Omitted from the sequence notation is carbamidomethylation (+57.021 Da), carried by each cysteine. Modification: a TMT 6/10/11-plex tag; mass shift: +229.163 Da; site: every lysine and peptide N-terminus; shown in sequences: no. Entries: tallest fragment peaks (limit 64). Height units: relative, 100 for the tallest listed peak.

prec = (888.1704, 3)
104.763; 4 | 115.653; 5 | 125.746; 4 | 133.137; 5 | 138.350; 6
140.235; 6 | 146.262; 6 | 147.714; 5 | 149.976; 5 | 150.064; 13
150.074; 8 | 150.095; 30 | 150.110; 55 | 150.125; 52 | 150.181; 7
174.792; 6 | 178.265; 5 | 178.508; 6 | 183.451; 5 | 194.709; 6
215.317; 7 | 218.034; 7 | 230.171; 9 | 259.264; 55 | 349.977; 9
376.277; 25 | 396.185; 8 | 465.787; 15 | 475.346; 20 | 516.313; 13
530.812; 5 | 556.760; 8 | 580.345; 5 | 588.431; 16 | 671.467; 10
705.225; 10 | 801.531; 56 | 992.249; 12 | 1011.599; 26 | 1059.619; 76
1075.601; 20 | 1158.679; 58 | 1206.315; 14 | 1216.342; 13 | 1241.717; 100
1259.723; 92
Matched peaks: 376.28 is y(1), 475.35 is y(2), 588.43 is y(3), 1075.60 is y(8), 801.53 is b(3), 465.79 is b(4)++, 1059.62 is b(5), 1158.68 is b(6), 1259.72 is b(7), 671.47 is y(4)-CH4SO, 1241.72 is b(7)-H2O, 230.17 is whole tag
Peptide matches:
1) KVDEEVTVQTPGGEM(ox)LVK (secure, 99%)
Elemental formula: C108[13C]12H203N24[15N]3O37S | Calculated mass: 2661.4868 Da | Error: +1.0 ppm | Bond coverage: 9 of 17 | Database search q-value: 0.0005 | Organism: Bacillus subtilis | Neutral mass: 2661.489 Da | Order not shown by the fragments: K1-D3, V8-T10, P11-M15

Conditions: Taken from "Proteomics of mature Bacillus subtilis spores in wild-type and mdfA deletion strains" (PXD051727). Sampled organism(s): Bacillus subtilis PY79. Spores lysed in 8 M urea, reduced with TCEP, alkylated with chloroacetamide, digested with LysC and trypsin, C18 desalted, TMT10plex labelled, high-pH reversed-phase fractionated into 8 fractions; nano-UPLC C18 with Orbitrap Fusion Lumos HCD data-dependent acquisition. Sample conditions: strain: PY79; material: mature spores; extract: high pH reversed-phase peptide fraction; fraction: 3. The sample was digested using trypsin.